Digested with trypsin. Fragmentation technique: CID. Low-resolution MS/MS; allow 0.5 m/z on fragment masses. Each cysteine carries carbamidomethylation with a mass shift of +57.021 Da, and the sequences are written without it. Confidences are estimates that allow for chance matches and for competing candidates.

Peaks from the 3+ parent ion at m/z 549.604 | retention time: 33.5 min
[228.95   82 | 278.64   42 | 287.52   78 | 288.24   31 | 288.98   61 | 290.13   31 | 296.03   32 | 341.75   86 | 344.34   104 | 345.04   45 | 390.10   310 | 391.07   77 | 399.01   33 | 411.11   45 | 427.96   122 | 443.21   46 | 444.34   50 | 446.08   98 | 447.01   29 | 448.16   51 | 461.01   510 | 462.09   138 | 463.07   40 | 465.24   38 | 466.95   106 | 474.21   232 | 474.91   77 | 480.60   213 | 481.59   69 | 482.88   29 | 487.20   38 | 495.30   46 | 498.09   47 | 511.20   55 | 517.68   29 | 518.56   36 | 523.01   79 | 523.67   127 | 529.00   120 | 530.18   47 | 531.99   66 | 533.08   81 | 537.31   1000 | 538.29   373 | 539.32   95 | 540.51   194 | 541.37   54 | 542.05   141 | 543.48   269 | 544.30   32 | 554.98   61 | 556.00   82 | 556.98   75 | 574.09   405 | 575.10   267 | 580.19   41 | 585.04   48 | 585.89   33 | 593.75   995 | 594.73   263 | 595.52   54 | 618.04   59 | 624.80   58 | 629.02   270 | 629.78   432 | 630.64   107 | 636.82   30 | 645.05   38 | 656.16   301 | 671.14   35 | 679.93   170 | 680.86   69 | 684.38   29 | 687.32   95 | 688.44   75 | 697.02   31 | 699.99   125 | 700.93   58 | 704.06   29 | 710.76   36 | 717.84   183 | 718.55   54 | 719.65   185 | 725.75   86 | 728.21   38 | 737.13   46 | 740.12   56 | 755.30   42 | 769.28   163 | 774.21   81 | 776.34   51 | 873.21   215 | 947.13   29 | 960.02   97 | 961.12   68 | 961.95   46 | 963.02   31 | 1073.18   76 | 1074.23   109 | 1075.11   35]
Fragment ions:
mz,ion
288.98,y2
344.34,y6(2+)
390.10,y3
391.07,y3 isotope
461.01,y4
462.09,y4 isotope
474.21,y8(2+)
480.60,b8(2+)
537.31,b9(2+)
543.48,precursor-18(3+)
574.09,y5
593.75,b10(2+)
629.78,b11(2+)
679.93,b12(2+)
687.32,y6
699.99,b6
700.93,b6 isotope
960.02,b8
961.12,b8 isotope
1073.18,b9
Interpretation: THACTEPYIIATNR (98%)
Mods: only the fixed ones
Calculated mass: 1645.7882 Da
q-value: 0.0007
Measured neutral mass: 1645.790 Da